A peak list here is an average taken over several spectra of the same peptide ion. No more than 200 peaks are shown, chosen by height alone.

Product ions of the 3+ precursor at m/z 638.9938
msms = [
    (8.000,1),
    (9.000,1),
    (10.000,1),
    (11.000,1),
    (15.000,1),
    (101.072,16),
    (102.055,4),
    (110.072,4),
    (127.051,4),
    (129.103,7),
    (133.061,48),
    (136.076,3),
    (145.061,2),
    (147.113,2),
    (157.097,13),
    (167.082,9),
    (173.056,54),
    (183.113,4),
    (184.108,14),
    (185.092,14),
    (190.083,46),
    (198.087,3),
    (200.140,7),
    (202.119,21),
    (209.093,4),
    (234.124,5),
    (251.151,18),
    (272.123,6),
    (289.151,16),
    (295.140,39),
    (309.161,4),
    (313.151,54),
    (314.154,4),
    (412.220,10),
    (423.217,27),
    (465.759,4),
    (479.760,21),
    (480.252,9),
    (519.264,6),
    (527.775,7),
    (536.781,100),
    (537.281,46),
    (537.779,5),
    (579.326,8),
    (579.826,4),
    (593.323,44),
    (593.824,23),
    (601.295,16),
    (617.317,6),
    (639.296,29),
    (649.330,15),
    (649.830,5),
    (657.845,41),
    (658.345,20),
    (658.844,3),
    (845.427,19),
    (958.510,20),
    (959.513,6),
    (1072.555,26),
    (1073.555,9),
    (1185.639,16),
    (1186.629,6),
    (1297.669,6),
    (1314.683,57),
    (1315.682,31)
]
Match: LHGAHTVELNLEPSQVGN
Conf.: 99%
Molecular formula: C82H131N25O28
Explained intensity: 87%
Backbone bonds with an ion: 10 of 17
Source protein: NAD-dependent protein deacylase (cobB, P75960)
Taxon: Escherichia coli
Order not fixed by the main ion series: L1-H2, G3-T6, V7-E8, P13-Q15
Ion assignments:
* 101.07 = Q immonium
* 102.06 = E immonium
* 110.07 = H immonium
* 129.10 = internal VG-CO
* 133.06 = y1+
* 157.10 = internal VG
* 167.08 = internal PS-H2O
* 173.06 = y2-NH3+
* 185.09 = internal PS
* 190.08 = y2+
* 251.15 = b2+
* 272.12 = y3-NH3+
* 289.15 = y3+
* 295.14 = internal PSQ-H2O
* 309.16 = b6++
* 313.15 = internal PSQ
* 314.15 = internal PSQ isotope
* 412.22 = internal PSQV
* 423.22 = b8++
* 479.76 = b9++
* 527.78 = b10-H2O++
* 536.78 = b10++
* 537.28 = b10++ isotope
* 537.78 = b10++ 2nd isotope
* 593.32 = b11++
* 593.82 = b11++ isotope
* 601.30 = y6+
* 617.32 = b6+
* 649.33 = b12-NH3++
* 649.83 = b12-NH3++ isotope
* 657.85 = b12++
* 658.35 = b12++ isotope
* 658.84 = b12++ 2nd isotope
* 845.43 = b8+
* 958.51 = b9+
* 959.51 = b9+ isotope
* 1072.56 = b10+
* 1073.56 = b10+ isotope
* 1185.64 = b11+
* 1186.63 = b11+ isotope
* 1314.68 = b12+
* 1315.68 = b12+ isotope

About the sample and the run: Sample species: Escherichia coli. The fragments were produced by HCD.